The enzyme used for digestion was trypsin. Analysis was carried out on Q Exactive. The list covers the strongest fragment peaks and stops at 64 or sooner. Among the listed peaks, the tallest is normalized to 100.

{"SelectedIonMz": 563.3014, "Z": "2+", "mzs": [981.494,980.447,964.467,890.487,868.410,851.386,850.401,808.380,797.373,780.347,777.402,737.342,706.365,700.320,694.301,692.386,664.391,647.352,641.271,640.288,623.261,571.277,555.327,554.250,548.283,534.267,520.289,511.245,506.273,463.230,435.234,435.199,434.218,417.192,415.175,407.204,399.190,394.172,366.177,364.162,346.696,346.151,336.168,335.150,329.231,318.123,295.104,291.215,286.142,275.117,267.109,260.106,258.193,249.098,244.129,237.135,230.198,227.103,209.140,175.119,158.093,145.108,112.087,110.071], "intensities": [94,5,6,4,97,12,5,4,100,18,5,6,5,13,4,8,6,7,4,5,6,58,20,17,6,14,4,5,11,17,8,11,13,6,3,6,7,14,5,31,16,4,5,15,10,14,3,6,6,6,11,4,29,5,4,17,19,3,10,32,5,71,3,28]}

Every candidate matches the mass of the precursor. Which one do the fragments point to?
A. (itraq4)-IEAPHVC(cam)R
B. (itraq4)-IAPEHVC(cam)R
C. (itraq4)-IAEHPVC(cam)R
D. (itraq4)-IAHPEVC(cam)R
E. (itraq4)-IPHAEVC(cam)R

Option B, (itraq4)-IAPEHVC(cam)R.

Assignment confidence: 99%
Ion assignments: y6 (797.373), y7 (868.410), intact tag (145.108), y4 (571.277), y1 (175.119), int PEH (364.162), b1 (258.193), immonium H (110.071), b4 (555.327), a1 (230.198), y6-NH3 (780.347), y4-NH3 (554.250), int HV (237.135), int PEHV (463.230), b5^2+ (346.696), y2 (335.150), y2-NH3 (318.123), y3 (434.218), y5 (700.320), y7-NH3 (851.386), int APEH (435.199), int EH (267.109), b2 (329.231), int HV-CO (209.140), b5 (692.386), y6^2+ (399.190), y4^2+ (286.142), int PEHVC(cam) (623.261), a5 (664.391), y3-NH3 (417.192), int EH-H2O (249.098), y1-NH3 (158.093), int EHV (366.177), y7-H2O (850.401), int VC(cam) (260.106), int PEH-H2O (346.151), int PE (227.103), immonium R-NH3 (112.087)